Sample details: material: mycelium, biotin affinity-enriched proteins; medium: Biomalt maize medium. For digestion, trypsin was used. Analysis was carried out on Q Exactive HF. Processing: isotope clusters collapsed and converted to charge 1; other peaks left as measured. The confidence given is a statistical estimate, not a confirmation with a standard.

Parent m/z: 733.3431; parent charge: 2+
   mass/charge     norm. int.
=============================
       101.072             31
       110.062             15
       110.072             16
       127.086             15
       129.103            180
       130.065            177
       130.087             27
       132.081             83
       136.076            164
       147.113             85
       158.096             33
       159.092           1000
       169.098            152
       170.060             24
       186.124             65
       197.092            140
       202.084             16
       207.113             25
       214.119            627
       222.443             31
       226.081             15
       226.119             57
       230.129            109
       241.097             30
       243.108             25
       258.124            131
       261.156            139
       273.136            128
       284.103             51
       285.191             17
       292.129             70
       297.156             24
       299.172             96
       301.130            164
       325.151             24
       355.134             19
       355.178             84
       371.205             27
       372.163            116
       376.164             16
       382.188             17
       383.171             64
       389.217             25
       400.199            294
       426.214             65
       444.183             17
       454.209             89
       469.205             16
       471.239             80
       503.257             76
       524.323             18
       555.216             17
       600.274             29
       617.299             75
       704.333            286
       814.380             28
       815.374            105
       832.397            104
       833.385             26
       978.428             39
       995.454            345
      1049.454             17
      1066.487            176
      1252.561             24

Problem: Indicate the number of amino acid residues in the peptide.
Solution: 12 residues.

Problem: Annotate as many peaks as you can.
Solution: 101.072 = immonium Q; 129.103 = y1-H2O; 130.087 = y1-NH3; 136.076 = immonium Y; 147.113 = y1; 159.092 = immonium W; 186.124 = a2; 197.092 = b2-NH3; 202.084 = int SN; 214.119 = b2; 230.129 = int WA-CO; 243.108 = int NQ; 258.124 = int WA; 261.156 = y2; 273.136 = int NW-CO; 292.129 = int YQ; 301.130 = int NW; 371.205 = y3-H2O; 382.188 = b3-H2O; 383.171 = b3-NH3; 389.217 = y3; 400.199 = b3; 444.183 = int QSNN; 454.209 = b4-NH3; 471.239 = b4; 503.257 = y4; 600.274 = y5-NH3; 617.299 = y5; 704.333 = y6; 814.380 = y7-H2O; 815.374 = y7-NH3; 832.397 = y7; 978.428 = y8-NH3; 995.454 = y8; 1049.454 = y9-NH3; 1066.487 = y9; 1252.561 = y10

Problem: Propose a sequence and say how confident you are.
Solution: VNWAYQSNNQNK (confidence 99%)

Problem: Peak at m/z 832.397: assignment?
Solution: The identity of the m/z 832.397 peak is y7: the last 7 residues (QSNNQNK), charge 1+.

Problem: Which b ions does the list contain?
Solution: b2, b3 and b4.